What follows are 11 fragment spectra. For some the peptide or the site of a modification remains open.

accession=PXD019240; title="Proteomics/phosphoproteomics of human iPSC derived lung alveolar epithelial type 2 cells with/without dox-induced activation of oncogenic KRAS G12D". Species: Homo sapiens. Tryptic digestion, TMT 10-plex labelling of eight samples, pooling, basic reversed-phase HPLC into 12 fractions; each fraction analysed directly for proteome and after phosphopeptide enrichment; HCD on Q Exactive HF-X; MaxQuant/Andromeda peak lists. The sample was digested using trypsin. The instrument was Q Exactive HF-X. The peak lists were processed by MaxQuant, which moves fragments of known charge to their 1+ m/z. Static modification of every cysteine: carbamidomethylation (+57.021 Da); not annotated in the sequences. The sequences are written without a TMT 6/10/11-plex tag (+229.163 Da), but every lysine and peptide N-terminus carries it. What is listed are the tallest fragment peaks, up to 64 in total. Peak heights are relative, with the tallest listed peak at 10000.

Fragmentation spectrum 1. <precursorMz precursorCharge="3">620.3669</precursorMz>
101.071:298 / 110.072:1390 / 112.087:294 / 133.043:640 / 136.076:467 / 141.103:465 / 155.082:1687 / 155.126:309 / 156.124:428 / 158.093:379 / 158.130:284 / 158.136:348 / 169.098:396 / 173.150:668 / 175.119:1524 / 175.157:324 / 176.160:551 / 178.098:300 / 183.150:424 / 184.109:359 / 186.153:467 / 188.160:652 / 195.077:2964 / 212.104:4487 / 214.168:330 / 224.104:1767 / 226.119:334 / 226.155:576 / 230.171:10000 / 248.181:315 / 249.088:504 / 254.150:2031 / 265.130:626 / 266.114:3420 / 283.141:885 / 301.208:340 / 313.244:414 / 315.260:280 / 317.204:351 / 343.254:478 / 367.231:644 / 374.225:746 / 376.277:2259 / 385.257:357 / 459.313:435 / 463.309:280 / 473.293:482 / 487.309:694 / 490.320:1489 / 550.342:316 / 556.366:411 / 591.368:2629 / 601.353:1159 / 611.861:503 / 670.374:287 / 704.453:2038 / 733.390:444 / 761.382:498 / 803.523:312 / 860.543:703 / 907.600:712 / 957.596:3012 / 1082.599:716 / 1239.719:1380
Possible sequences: no reliable match

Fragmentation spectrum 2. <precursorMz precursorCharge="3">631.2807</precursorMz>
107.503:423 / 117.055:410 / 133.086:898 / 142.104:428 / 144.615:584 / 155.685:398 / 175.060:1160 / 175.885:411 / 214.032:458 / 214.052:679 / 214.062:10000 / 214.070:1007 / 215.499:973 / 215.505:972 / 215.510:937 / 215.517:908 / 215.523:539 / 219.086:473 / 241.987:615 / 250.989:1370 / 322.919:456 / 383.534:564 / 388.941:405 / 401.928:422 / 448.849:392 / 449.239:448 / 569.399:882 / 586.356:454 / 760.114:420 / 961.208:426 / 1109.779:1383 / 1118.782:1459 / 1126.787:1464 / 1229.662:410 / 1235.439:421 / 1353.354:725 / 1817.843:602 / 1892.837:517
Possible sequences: none found

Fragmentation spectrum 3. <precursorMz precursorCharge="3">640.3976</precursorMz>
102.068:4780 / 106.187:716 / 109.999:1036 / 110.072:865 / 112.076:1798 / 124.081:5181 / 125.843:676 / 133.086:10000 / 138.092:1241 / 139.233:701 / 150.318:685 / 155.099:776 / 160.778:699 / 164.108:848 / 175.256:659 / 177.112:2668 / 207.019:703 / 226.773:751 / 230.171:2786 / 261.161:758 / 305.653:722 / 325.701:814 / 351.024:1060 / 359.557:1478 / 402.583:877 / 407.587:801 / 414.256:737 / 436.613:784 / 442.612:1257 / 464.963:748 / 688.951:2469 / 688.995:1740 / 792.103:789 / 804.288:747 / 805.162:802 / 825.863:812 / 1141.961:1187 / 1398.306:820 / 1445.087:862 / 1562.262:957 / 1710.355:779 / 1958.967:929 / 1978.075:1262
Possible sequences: not identified

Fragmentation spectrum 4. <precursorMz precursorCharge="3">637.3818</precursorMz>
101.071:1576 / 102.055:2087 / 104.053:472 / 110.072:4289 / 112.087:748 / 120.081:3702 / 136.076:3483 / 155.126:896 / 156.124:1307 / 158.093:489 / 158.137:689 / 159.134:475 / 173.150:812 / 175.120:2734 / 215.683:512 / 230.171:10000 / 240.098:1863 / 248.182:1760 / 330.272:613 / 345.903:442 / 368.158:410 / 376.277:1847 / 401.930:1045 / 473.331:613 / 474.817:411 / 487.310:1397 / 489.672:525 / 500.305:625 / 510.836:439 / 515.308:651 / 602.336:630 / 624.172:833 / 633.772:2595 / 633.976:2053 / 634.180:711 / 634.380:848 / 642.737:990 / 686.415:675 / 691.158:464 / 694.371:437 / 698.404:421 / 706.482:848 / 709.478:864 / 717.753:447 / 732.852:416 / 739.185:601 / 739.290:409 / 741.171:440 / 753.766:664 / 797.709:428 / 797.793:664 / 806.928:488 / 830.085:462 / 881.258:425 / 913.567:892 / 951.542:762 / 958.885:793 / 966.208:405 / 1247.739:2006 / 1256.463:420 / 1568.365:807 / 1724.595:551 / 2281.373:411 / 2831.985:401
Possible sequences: none found

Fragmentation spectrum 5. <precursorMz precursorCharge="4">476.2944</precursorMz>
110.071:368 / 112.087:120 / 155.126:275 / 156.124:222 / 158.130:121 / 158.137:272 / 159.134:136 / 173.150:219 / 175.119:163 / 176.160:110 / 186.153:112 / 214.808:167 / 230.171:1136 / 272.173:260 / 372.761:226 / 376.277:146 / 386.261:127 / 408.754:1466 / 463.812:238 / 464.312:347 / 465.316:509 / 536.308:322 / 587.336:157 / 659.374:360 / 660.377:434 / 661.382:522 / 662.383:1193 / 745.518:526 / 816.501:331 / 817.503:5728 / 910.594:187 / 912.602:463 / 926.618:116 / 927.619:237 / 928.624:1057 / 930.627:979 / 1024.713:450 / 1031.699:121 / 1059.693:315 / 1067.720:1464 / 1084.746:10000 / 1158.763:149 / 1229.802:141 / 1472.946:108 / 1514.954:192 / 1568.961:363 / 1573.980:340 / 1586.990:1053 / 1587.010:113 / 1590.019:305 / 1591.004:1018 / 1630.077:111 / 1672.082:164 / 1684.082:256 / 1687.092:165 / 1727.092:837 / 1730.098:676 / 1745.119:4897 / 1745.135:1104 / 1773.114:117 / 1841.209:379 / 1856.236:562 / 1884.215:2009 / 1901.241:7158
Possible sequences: none found

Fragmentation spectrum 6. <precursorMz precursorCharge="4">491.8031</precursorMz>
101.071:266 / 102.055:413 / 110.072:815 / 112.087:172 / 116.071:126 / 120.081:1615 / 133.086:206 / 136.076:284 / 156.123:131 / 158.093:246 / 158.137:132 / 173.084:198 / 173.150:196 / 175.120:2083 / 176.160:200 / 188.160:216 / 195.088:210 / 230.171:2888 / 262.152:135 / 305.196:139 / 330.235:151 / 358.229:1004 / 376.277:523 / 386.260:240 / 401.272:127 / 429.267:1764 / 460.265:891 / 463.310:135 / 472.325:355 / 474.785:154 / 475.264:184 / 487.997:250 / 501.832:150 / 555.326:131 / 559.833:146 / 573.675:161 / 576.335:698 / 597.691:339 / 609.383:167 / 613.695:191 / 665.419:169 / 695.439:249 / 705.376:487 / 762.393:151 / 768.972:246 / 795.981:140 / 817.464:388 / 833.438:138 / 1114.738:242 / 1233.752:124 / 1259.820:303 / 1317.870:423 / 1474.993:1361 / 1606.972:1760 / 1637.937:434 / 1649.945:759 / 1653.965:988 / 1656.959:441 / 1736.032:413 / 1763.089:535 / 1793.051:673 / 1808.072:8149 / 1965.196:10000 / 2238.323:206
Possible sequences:
#1 QAFEQIKKER: 0.90
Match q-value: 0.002; Taxon: Homo sapiens
Fragment ions:
101.071 → imm Q
102.055 → imm E
112.087 → imm R-NH3
120.081 → imm F
158.093 → y1-NH3
175.120 → y1
230.171 → cleaved tag
330.235 → a1
358.229 → b1
401.272 → a2
429.267 → b2
576.335 → b3
705.376 → b4
833.438 → b5
1114.738 → y5-NH3
1259.820 → y6
1606.972 → y9

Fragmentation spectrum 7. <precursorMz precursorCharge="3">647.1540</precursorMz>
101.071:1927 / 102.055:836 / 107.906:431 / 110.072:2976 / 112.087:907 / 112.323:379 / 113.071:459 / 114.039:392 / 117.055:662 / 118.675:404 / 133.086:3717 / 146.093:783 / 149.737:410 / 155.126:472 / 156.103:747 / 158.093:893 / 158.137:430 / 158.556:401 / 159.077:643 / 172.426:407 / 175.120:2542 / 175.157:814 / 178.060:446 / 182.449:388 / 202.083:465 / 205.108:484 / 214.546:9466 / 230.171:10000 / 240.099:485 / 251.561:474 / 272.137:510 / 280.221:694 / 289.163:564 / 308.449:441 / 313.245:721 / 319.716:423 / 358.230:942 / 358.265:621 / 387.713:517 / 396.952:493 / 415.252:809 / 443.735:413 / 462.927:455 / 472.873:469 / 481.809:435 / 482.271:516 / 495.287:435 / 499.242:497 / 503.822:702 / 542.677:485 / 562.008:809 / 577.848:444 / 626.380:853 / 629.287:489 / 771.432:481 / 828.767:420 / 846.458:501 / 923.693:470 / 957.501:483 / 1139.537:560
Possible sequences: not identified

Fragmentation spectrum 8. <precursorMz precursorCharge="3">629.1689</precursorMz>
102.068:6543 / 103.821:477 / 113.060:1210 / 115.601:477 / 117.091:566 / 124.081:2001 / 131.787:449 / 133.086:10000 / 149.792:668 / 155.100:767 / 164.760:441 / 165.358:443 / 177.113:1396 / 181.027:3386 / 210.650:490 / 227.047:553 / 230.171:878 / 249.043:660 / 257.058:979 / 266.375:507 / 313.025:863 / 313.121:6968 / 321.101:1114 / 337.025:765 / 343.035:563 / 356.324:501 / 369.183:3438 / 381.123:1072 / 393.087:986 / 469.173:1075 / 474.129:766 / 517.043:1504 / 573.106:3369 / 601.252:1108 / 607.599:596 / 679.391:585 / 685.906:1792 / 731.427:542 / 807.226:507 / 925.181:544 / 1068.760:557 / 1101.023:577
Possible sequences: not identified

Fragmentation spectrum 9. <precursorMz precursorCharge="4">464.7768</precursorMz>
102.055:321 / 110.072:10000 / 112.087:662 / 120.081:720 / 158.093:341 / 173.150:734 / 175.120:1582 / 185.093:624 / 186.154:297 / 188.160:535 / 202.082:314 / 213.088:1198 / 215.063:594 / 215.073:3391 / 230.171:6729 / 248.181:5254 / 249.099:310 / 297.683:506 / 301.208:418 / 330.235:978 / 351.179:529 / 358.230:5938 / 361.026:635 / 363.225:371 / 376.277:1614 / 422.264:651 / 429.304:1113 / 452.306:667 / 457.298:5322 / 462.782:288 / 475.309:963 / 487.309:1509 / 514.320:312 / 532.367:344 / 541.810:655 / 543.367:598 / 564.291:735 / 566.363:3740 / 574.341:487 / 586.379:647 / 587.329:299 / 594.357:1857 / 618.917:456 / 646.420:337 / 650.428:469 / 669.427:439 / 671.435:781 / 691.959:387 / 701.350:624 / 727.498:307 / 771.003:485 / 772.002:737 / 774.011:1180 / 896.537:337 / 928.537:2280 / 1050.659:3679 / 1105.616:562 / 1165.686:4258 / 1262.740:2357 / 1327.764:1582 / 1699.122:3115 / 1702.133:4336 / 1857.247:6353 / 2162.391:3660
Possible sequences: no peptide assigned

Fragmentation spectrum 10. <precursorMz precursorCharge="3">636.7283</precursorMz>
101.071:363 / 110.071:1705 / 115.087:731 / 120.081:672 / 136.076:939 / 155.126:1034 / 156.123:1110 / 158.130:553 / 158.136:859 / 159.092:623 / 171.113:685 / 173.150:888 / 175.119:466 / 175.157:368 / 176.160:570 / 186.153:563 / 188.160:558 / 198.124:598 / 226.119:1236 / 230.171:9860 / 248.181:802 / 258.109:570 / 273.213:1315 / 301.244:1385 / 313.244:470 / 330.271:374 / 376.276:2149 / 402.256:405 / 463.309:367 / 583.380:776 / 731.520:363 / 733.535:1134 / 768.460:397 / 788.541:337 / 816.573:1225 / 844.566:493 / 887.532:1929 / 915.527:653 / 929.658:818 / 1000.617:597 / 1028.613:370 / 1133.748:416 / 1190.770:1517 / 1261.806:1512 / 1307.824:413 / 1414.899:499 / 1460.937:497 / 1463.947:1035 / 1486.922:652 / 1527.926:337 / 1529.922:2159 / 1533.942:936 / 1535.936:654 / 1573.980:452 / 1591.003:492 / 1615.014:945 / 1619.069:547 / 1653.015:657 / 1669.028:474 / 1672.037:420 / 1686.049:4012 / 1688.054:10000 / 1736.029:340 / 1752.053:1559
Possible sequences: no reliable match

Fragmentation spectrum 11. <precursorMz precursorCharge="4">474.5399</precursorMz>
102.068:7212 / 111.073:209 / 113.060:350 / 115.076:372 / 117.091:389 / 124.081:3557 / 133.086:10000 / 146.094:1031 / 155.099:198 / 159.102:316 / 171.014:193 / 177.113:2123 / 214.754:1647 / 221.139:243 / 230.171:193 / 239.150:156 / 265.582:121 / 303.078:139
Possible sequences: no confident match